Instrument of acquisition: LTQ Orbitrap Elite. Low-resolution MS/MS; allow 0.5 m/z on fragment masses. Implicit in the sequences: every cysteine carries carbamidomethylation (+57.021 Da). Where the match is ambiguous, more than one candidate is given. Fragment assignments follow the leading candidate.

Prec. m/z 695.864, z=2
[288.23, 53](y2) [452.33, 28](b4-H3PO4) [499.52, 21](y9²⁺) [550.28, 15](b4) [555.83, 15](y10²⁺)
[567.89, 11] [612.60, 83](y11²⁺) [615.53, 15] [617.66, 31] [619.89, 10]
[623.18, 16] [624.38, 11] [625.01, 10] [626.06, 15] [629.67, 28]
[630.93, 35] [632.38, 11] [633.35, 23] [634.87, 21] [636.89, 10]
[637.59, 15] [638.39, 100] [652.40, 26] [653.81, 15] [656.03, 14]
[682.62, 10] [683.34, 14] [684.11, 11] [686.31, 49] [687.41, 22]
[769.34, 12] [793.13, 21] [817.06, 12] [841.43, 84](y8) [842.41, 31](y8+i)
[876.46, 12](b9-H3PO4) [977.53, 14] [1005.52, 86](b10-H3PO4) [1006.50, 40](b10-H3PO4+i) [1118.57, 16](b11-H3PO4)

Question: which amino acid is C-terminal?
Arginine, written R.

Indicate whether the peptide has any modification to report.
Yes, the following: phosphorylation on S1.

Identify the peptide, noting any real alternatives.
S(+79.97)LLRPGQAAELR (99%)

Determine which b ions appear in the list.
b4.

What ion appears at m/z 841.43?
The m/z 841.43 peak is y8, meaning the last 8 residues (PGQAAELR), charge 1+.

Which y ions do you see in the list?
y2, y8, y9, y10 and y11.